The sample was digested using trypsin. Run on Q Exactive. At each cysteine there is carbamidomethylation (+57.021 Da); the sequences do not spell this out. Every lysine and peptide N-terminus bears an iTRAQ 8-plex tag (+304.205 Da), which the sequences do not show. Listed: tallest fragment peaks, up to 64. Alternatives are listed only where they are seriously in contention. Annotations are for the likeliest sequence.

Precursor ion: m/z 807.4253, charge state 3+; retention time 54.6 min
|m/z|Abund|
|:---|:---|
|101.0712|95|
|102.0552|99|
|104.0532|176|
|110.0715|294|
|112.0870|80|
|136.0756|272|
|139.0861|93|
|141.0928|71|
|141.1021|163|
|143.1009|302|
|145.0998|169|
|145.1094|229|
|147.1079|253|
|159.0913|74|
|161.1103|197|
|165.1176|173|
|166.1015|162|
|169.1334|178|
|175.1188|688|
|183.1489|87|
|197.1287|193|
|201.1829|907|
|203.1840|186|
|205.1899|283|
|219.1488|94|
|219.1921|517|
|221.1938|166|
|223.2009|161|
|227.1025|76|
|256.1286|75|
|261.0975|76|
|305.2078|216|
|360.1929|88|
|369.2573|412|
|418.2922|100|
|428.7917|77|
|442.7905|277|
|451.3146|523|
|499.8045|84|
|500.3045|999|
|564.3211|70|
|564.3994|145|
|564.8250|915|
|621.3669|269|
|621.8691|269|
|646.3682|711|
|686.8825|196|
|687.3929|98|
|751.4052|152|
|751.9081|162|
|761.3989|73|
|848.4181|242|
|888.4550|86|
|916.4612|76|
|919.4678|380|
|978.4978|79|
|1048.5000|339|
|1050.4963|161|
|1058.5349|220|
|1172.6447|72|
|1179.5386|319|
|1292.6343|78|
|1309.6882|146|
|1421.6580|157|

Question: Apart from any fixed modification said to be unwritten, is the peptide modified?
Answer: Negative.

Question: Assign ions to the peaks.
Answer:
175.1188 y1
646.3682 y6
761.3989 y7
848.4181 y8
919.4678 y9
1048.5000 y10
1179.5386 y11
1292.6343 y12
1421.6580 y13
369.2573 b1 2+
442.7905 b2 2+
500.3045 b3 2+
564.8250 b4 2+
621.3669 b5 2+
686.8825 b6 2+
751.4052 b7 2+
916.4612 b11 2+
102.0552 imm E
104.0532 imm M
112.0870 imm R-NH3
305.2078 whole tag
621.8691 b5 2+ 13C
751.9081 b7 2+ 13C

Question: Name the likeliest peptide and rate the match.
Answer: KFDEIMEASDGIMVAR
Confidence: 99%
Could also be: none in contention

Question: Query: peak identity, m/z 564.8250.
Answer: Ion b4 2+ is the peak at m/z 564.8250: the first 4 residues (KFDE), charge 2+.